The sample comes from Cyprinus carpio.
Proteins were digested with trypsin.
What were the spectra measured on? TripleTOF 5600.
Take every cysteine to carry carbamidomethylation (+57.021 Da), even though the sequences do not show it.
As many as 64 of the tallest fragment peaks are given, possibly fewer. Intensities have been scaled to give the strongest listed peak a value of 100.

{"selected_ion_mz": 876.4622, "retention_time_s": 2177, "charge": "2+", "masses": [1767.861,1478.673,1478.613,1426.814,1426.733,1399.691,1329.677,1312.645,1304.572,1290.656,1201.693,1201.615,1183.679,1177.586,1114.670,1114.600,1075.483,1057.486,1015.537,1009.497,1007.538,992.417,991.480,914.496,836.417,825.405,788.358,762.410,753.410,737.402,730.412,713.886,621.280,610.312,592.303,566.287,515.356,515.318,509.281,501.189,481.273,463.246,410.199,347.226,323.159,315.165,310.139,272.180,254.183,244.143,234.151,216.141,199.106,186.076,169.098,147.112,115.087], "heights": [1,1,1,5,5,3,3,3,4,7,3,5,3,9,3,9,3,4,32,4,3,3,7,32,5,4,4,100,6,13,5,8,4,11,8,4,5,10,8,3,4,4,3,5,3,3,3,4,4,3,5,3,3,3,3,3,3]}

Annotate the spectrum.
y1 at 147.112 | y3 at 347.226 | y5 at 515.318 | y7 at 730.412 | y9 at 914.496 | y10 at 1015.537 | y11 at 1114.600 | y13 at 1329.677 | y14 at 1426.733 | y14++ at 713.886 | y15++ at 762.410 | y15-H2O++ at 753.410 | b6-NH3 at 621.280 | PA internal at 169.098 | TP internal at 199.106 | DPP internal at 310.139 | QSV internal at 315.165 | PPQS internal at 410.199 | PPQSVT internal at 610.312

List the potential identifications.
IDPPQSVTPSNTPAISK
Confidence in the match: 0.99

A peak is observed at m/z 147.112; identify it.
That's y1 at m/z 147.112, in other words the last residue (K), charge 1+.

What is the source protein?
Uncharacterized protein LOC122136657 (LOC122136657, A0A9Q9ZX07), residues 396 to 412.

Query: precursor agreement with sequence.
The computed m/z is 876.4623; the error is therefore -0.2 ppm.